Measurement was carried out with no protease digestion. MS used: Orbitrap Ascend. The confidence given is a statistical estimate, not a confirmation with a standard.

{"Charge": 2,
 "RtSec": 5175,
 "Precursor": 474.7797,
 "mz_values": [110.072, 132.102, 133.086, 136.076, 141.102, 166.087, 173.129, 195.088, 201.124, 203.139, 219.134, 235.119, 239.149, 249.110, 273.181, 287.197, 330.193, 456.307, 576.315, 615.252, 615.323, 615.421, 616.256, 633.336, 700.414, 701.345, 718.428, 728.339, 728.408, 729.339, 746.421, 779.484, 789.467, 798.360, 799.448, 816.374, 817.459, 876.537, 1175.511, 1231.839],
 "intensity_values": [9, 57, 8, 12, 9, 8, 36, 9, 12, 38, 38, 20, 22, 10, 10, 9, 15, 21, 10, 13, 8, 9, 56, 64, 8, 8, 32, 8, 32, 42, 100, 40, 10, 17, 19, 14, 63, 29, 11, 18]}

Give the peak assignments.
110.072 imm H
132.102 y1+
203.139 y2+
235.119 b2+
330.193 b3-H2O+
576.315 b5+
615.323 b6-H2O+
633.336 b6+
718.428 a7+
728.408 b7-H2O+
746.421 b7+
789.467 a8+
799.448 b8-H2O+
817.459 b8+

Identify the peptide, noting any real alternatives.
HPLEVGLAL [confident]